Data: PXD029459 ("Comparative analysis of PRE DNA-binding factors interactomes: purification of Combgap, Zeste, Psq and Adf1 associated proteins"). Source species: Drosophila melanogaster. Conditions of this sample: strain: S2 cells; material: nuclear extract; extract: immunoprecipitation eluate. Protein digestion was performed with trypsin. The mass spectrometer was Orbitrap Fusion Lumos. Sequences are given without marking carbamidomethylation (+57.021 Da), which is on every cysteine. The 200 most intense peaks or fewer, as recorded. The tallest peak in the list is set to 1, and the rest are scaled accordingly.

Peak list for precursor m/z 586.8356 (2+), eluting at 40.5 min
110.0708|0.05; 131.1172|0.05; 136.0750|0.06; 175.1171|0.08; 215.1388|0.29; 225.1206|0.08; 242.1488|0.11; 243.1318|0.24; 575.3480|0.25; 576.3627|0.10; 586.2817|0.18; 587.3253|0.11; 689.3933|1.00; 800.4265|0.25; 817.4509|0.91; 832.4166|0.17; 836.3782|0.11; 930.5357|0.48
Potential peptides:
- ELLQNSSLIR | confident
PTMs: none
Molecular formula: C50H89N15O17
Calculated mass: 1171.6561 Da
Intensity explained: 82%
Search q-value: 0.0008
Protein: Heat shock protein 75 kDa, mitochondrial (Trap1, A1Z6L9)
Protein positions: 391-400
Species: Drosophila melanogaster
Measured neutral mass: 1171.657 Da
Order taken from the database: E1-L2, S6-I9
Peak labels: 175.12 y1, 575.35 y5, 689.39 y6, 817.45 y7, 930.54 y8, 243.13 b2, 800.43 y7-NH3, 225.12 b2-H2O, 215.14 a2, 242.15 internal-LQ